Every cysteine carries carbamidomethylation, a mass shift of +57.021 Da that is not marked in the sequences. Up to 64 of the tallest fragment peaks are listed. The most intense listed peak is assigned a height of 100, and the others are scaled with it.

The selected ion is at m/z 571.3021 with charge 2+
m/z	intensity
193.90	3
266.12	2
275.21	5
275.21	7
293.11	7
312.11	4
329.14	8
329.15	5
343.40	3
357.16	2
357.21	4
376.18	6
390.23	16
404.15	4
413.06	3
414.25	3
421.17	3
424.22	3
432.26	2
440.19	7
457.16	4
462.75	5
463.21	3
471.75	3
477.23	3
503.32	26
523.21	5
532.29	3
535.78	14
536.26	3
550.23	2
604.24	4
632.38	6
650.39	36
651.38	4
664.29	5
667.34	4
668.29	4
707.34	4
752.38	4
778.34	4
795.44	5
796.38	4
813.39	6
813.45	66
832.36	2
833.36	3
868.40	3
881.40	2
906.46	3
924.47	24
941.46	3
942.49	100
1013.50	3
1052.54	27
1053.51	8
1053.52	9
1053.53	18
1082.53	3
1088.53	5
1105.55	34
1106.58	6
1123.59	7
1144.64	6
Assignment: AQEYFLDKK
Certainty: 0.99
Other possibilities: nothing close
Calculated mass: 1140.5815 Da; Error: +7.1 ppm; Explained intensity: 66%; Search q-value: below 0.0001; Source protein: DUF4325 domain-containing protein (D1632_00180, A0A3M7LGL7); Protein positions: 99-107; Measured neutral mass: 1140.590 Da; Residues the ladder does not order: none
Peaks accounted for: 275.21: y2; 293.11: internal EY; 312.11: b3-17; 329.14: b3; 376.18: internal FLD; 390.23: y3; 421.17: internal QEY; 424.22: internal YFL; 440.19: internal EYF; 462.75: y7-18^2+; 471.75: y7^2+; 503.32: y4; 535.78: y8^2+; 632.38: y5-18; 650.39: y5; 795.44: y6-18; 813.45: y6; 924.47: y7-18; 942.49: y7; 1052.54: y8-18; 1053.53: y8-17

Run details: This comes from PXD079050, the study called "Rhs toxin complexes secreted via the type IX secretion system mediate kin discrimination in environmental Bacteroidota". The sample originates from Chryseobacterium nematophagum. Sample details: material: culture supernatant (secreted proteins); genotype: wild type; time: overnight culture; extract: TCA precipitation. Digestion of the proteins employed trypsin. Data were collected on timsTOF HT.